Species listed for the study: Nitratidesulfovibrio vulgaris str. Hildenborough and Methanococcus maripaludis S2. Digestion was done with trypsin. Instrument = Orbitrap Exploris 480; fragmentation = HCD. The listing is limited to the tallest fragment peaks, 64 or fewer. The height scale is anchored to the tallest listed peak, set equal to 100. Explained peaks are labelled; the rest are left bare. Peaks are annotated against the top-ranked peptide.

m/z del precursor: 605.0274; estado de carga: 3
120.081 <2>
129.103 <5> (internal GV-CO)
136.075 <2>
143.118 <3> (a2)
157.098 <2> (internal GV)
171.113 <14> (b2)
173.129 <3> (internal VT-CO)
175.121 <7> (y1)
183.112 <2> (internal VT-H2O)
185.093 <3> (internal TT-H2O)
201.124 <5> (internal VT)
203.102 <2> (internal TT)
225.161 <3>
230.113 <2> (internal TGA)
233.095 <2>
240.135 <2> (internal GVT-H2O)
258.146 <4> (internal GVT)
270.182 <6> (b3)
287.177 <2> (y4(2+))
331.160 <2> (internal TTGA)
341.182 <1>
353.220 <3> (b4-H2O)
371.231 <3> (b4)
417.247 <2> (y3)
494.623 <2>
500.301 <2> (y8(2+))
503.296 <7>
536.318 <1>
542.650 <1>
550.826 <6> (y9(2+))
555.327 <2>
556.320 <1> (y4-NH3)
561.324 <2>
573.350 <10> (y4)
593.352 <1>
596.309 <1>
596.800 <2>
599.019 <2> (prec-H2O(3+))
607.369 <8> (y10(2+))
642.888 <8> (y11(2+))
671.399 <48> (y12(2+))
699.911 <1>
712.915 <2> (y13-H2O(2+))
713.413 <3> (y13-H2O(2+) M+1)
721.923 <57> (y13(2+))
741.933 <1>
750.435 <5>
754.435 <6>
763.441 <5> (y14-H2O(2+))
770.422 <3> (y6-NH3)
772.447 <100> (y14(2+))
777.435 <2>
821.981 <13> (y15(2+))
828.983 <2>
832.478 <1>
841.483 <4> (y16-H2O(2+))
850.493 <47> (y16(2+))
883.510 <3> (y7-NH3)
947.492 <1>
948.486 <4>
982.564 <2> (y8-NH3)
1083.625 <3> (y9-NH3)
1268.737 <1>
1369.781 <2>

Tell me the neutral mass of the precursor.
The value is 1812.060 Da, the product of (m/z − 1.00728) and 3.

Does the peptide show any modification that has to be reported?
The answer is no.

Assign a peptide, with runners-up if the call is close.
LGVTTGALTVLVDRLER (confident)

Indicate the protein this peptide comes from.
Transcriptional regulator, MarR family (DVU_2799, Q727Q6, Nitratidesulfovibrio vulgaris), residues 57 to 73.